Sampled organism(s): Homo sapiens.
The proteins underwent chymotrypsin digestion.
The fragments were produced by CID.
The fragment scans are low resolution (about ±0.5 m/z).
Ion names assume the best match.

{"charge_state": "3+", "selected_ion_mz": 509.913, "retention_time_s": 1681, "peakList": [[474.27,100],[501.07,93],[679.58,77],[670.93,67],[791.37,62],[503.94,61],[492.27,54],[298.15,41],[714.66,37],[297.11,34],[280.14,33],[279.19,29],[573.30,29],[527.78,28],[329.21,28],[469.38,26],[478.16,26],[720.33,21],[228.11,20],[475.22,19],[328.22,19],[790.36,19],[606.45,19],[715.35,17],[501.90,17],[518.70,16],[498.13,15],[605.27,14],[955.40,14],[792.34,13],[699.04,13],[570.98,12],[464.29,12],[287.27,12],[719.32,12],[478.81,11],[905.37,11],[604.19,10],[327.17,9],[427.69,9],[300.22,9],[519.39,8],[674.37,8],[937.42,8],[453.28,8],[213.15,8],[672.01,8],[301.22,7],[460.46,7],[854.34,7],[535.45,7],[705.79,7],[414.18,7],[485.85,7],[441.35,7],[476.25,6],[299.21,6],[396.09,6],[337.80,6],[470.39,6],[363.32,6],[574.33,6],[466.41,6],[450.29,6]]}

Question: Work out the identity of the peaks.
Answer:
  287.27 y5++
  337.80 y6++
  363.32 b7++
  427.69 b8++
  469.38 b9-H2O++
  474.27 y4
  475.22 y4 isotope
  478.16 b9++
  503.94 parent-H2O+++
  518.70 b10-H2O++
  527.78 b10++
  573.30 y5
  574.33 y5 isotope
  674.37 y6
  679.58 y12++
  699.04 b13++
  705.79 y13-H2O++
  714.66 y13++
  854.34 b8
  937.42 b9-H2O
  955.40 b9

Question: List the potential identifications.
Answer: VANMHGDETVGREL
Confidence in the match: almost certain